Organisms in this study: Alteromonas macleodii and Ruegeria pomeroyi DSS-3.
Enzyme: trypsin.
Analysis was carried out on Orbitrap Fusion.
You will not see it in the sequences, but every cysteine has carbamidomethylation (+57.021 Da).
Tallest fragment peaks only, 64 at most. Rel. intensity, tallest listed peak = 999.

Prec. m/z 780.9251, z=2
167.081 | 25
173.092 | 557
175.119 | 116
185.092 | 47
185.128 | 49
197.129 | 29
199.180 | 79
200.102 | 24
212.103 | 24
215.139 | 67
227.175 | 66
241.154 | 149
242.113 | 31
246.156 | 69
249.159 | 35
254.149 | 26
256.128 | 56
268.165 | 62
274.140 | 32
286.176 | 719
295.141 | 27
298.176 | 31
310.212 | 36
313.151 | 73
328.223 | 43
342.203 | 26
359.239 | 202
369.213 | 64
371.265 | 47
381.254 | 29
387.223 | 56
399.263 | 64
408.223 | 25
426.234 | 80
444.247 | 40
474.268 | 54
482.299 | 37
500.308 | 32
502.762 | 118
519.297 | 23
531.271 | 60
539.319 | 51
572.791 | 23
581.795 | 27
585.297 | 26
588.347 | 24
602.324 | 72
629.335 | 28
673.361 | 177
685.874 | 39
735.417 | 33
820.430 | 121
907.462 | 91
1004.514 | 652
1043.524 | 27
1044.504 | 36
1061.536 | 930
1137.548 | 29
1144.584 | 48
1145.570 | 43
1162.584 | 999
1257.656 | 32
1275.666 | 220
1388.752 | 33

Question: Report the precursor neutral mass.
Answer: Neutral mass = 2 × (m/z − 1.00728) = 1559.836 Da.

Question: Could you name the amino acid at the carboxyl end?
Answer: Arginine [R].

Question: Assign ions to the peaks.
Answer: internal PS-H2O (167.081); b2 (173.092); y1 (175.119); internal PS (185.092); internal AL (185.128); internal LT-H2O (197.129); internal LL-CO (199.180); internal AQ (200.102); internal LT (215.139); internal LL (227.175); internal GPS (242.113); y2 (246.156); internal TGP (256.128); b3-H2O (268.165); b3 (286.176); internal LLT-H2O (310.212); internal LLT (328.223); y3 (359.239); internal LTGP (369.213); a4 (371.265); b4 (399.263); y4 (474.268); b5-H2O (482.299); b5 (500.308); y9^2 (502.762); y10^2 (531.271); b6-H2O (539.319); y11-H2O^2 (572.791); y11^2 (581.795); y5-NH3 (585.297); y5 (602.324); y12-H2O^2 (629.335); y6 (673.361); y13-H2O^2 (685.874); y7 (820.430); y8 (907.462); y9 (1004.514); y10-H2O (1043.524); y10-NH3 (1044.504); y10 (1061.536); y11-H2O (1144.584); y11 (1162.584); y12-H2O (1257.656); y12 (1275.666); y13 (1388.752)

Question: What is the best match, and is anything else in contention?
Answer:
1. TALLTGPSFAQDIAR, 99%

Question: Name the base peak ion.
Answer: That's y11 at m/z 1162.584, in other words the last 11 residues (TGPSFAQDIAR), charge 1+.

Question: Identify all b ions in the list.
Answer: b2, b3, b4 and b5.

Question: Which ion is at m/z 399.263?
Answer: The m/z 399.263 peak is b4, meaning the first 4 residues (TALL), charge 1+.